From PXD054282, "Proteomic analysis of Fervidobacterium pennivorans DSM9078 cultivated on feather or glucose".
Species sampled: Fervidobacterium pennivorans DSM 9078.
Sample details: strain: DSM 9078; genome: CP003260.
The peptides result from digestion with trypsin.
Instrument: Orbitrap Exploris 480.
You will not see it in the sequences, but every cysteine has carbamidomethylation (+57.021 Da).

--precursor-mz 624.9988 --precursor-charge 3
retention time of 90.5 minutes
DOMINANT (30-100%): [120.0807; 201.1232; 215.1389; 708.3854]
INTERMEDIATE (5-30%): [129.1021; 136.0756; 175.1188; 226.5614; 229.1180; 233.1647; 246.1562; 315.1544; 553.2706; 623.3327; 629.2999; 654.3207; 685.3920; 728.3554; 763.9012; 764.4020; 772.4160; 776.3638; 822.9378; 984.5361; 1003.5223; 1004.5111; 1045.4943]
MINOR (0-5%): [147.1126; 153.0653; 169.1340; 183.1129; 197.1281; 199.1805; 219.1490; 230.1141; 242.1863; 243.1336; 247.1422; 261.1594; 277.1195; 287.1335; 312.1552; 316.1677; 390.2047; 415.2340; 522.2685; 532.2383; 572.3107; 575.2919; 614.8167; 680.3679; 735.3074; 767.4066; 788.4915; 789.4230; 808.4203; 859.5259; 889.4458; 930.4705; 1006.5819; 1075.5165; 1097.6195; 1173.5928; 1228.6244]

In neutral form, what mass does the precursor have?
1871.975 Da, from (m/z − 1.00728) × 3.

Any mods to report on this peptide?
No, nothing to report.

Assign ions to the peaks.
  215.14 IT internal
  201.12 a2
  120.08 Imm-F
  708.39 y12^2
  822.94 y14^2
  229.12 b2
  772.42 y13^2
  623.33 y10^2
  246.16 y2
  233.16 LF-CO internal
  175.12 y1
  764.40 y13-NH3^2 M+1
  763.90 y13-NH3^2
  230.11 TQ internal
  243.13 EL internal
  261.16 LF internal
  197.13 IT-H2O internal
  312.16 b3-H2O
  1228.62 y10-NH3
  522.27 y4
  287.13 TQG internal
  614.82 y10-NH3^2
  390.20 ELF internal
  277.12 FE internal

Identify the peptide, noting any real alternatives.
DITQGLPRVEELFEAR
Probability: 99%

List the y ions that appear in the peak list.
y1, y2, y4, y10, y12, y13 and y14.

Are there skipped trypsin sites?
n = 1; after R8.

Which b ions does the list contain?
b2.

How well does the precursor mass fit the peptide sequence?
Calc. m/z 624.9987, error +0.2 ppm.